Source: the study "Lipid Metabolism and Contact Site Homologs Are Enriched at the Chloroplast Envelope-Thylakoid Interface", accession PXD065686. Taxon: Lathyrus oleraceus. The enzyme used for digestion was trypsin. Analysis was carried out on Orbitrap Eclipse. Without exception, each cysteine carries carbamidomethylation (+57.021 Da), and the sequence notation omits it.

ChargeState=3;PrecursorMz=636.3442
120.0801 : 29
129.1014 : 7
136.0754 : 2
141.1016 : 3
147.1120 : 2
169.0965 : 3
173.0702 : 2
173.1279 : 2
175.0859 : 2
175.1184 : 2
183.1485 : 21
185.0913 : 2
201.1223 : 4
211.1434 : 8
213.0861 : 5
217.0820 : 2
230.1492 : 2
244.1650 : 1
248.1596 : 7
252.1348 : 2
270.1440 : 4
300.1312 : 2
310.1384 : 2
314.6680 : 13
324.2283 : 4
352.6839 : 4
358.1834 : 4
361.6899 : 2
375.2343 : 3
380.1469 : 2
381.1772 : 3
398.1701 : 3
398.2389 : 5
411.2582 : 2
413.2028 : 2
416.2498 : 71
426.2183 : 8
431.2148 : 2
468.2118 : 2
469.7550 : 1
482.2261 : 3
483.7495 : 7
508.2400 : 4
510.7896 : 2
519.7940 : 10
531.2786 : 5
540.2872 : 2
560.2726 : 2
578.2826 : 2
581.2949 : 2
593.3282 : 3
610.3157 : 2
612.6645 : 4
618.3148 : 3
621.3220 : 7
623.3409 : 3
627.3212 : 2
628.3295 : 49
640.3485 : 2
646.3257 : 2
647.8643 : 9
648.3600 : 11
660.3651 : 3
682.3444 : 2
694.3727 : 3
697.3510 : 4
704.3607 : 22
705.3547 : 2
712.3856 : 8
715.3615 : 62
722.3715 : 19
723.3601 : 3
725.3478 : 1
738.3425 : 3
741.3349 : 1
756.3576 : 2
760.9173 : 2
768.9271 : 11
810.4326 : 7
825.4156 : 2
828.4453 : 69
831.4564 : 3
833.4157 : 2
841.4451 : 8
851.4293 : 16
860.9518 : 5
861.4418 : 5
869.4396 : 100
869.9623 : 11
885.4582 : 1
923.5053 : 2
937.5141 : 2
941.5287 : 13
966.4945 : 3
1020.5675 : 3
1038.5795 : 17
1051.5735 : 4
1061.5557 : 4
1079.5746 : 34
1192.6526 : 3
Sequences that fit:
#1 KYSEITFPILSPDPATK (confident, 99%)
Monoisotopic mass: 1906.0088 Da; Precursor error: +1.0 ppm; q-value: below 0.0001; From protein: Cytochrome f (petA, P00155); Observed mass: 1906.011 Da
Marked peaks: 869.4396 is b7+ | 416.2498 is y4+ | 828.4453 is y8+ | 715.3615 is y7+ | 628.3295 is y6+ | 1079.5746 is b9+ | 120.0801 is imm(F) | 704.3607 is b6-H2O+ | 183.1485 is internal-PI-CO | 722.3715 is b6+ | 1038.5795 is y10+ | 851.4293 is b7-H2O+ | 314.6680 is y6++ | 941.5287 is y9+ | 519.7940 is y10++ | 841.4451 is a7+ | 211.1434 is internal-PI | 426.2183 is b7-H2O++ | 621.3220 is b5+ | 129.1014 is y1-H2O+ | 483.7495 is b8++ | 810.4326 is y8-H2O+ | 248.1596 is y2+ | 531.2786 is y5+ | 213.0861 is internal-PD | 398.2389 is y4-H2O+ | 352.6839 is b6-H2O++ | 324.2283 is internal-PIL | 201.1223 is internal-LS | 697.3510 is y7-H2O+ | 270.1440 is internal-PAT | 1051.5735 is a9+ | 508.2400 is b4+ | 1061.5557 is b9-H2O+ | 358.1834 is y7++ | 623.3409 is internal-PILSPD | 966.4945 is b8+ | 381.1772 is internal-PDPA | 169.0965 is internal-PA | 482.2261 is internal-PDPAT | 1020.5675 is y10-H2O+ | 593.3282 is y11++ | 141.1016 is internal-PA-CO | 1192.6526 is b10+ | 694.3727 is a6+ | 147.1120 is y1+ | 640.3485 is b11++ | 610.3157 is y6-H2O+ | 411.2582 is internal-PILS | 173.1279 is internal-LS-CO | 431.2148 is internal-SEIT | 380.1469 is internal-YSE | 413.2028 is internal-LSPD | 540.2872 is b9++ | 230.1492 is y2-H2O+ | 136.0754 is imm(Y) | 310.1384 is internal-PDP | 252.1348 is internal-PAT-H2O | 510.7896 is y10-H2O++ | 361.6899 is b6++ | 217.0820 is internal-SE | 185.0913 is internal-SP